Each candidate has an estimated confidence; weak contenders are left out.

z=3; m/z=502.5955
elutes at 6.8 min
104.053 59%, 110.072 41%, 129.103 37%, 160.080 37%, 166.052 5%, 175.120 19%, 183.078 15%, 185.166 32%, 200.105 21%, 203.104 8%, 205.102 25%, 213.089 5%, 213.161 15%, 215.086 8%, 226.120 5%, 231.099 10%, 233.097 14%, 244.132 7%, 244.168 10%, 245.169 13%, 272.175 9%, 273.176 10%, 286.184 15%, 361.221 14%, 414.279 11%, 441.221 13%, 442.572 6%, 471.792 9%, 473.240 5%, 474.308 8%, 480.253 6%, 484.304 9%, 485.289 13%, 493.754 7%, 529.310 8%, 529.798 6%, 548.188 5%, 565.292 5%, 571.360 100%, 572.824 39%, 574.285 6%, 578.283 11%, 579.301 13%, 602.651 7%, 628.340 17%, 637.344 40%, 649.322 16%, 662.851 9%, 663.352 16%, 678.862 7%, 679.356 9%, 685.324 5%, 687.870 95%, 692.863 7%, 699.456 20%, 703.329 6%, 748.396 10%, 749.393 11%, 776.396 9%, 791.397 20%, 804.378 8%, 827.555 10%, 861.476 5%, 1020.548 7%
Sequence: MTESDDKKPIVSR - secure
Modified residues: none; Elemental formula: C62H108N18O23S; Error: +6.1 ppm; Bonds covered: 11 of 12; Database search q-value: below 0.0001; From protein: Transcription antitermination protein NusB (nusB, A0A4P6HS89); Residues: 1-13; Observed mass: 1504.765 Da
Assignments: 175.12 y1, 361.22 y3, 474.31 y4, 571.36 y5, 286.18 y5 2+, 699.46 y6, 827.56 y7, 414.28 y7 2+, 471.79 y8 2+, 529.31 y9 2+, 572.82 y10 2+, 637.34 y11 2+, 687.87 y12 2+, 233.10 b2, 628.34 y11-H2O 2+, 678.86 y12-H2O 2+, 679.36 y12-NH3 2+, 215.09 b2-H2O, 205.10 a2, 185.17 int IV-CO, 203.10 int TE-CO, 213.09 int TE-H2O, 213.16 int IV, 231.10 int TE, 244.13 int DK, 104.05 M immonium

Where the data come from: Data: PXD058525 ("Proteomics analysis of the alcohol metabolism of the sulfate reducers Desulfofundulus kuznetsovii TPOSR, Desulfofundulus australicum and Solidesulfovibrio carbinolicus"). Sample conditions: material: cells; genotype: wild type; treatment: electron donor: ethanol; dose: 20 mM; medium: sulfate basal medium with cobalt and vitamin B12; time: mid-exponential phase. The proteins had been digested by trypsin. Tandem mass spectra were obtained on Orbitrap Exploris 480 by means of HCD fragmentation.